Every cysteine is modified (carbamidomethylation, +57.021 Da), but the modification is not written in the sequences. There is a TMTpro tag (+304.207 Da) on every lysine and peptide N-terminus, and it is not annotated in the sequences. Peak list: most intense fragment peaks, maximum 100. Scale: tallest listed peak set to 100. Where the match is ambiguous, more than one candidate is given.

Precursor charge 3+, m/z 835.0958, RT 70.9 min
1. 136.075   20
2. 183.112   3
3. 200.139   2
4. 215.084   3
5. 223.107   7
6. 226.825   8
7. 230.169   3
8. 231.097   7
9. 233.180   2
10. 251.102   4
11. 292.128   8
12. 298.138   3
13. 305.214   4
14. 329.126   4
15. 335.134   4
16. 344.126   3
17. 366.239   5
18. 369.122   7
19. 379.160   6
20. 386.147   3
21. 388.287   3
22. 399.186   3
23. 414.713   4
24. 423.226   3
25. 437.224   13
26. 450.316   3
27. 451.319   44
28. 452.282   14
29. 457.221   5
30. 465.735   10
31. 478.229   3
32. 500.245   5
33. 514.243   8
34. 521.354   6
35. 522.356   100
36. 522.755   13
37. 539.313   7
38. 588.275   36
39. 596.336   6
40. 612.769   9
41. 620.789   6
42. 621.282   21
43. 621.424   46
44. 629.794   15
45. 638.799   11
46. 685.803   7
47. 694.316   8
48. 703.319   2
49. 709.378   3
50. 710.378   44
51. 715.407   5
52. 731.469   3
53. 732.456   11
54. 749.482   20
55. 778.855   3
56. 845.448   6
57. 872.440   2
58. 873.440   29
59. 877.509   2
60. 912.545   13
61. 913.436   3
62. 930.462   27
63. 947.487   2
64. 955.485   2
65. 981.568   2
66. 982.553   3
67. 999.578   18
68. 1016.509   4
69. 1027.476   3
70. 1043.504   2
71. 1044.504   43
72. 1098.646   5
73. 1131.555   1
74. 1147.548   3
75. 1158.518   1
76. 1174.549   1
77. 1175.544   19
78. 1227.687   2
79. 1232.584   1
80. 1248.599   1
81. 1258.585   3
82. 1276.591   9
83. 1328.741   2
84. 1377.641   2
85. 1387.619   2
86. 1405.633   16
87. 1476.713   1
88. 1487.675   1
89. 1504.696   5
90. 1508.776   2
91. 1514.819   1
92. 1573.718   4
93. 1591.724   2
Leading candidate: FSGNYGNMTEVSYQVAK
Conf.: 0.99
PTMs: only the fixed ones; Molecular formula: C99[13C]14H173N23[15N]4O34S; Theoretical neutral mass: 2502.2710 Da; Bonds covered: 16 of 16; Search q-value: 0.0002
Ion assignments: {"y1": 451.319, "y2": 522.356, "y3": 621.424, "y4": 749.482, "y5": 912.545, "y6": 999.578, "y7": 1098.646, "y8": 1227.687, "y9": 1328.741, "b1": 452.282, "b2": 539.313, "b3": 596.336, "b4": 710.378, "b5": 873.440, "b6": 930.462, "b7": 1044.504, "b8": 1175.544, "b9": 1276.591, "b10": 1405.633, "b11": 1504.696, "b12": 1591.724, "y4-18": 731.469, "y4-17": 732.456, "y6-18": 981.568, "y6-17": 982.553, "b6-17": 913.436, "b7-17": 1027.476, "b8-17": 1158.518, "b9-18": 1258.585, "b10-18": 1387.619, "b11-17": 1487.675, "b12-18": 1573.718, "a5": 845.448, "a7": 1016.509, "a8": 1147.548, "a9": 1248.599, "a10": 1377.641, "a11": 1476.713, "int(SY-28)": 223.107, "int(TE)": 231.097, "int(SY)": 251.102, "int(YQ)": 292.128, "int(GNY)": 335.134, "int(SYQ)": 379.160, "int(VSYQ)": 478.229, "imm Y": 136.075, "tag ion": 305.214}

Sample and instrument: Digestion of the proteins employed trypsin. Spectrometer: Orbitrap Fusion Lumos.